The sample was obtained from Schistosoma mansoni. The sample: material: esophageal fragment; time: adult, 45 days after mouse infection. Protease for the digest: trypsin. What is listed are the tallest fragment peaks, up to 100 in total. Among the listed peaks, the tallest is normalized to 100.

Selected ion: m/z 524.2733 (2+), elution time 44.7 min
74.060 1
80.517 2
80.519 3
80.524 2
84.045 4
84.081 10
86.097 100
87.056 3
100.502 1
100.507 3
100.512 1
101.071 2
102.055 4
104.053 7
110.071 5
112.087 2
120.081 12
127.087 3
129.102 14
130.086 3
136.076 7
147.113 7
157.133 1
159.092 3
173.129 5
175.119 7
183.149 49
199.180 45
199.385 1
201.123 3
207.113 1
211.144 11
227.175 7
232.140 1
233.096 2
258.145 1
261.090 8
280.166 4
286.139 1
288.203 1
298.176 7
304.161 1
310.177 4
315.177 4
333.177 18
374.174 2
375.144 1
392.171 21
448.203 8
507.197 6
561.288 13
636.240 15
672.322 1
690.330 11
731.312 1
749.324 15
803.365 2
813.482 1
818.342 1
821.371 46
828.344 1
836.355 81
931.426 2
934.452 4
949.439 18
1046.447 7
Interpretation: LIMELDGEK - near certain
Modified residues: none
Chemical formula: C45H78N10O16S
Calculated monoisotopic mass: 1046.5318 Da
Error: +0.2 ppm
Cleavages seen: 7 of 8
Order not fixed by the main ion series: G7-E8
Explained peaks: imm(E-H2O) = 84.045 | imm(K-NH3) = 84.081 | imm(L/I) = 86.097 | imm(E) = 102.055 | imm(M) = 104.053 | y(1)-H2O = 129.102 | y(1)-NH3 = 130.086 | y(1) = 147.113 | a(2) = 199.180 | b(2) = 227.175 | internal ME-CO = 233.096 | y(2)-H2O = 258.145 | internal ME = 261.090 | internal LDG = 286.139 | y(3) = 333.177 | internal IME = 374.174 | y(4) = 448.203 | y(5) = 561.288 | y(6)-H2O = 672.322 | y(6) = 690.330 | y(7)-H2O = 803.365 | y(7) = 821.371 | y(8) = 934.452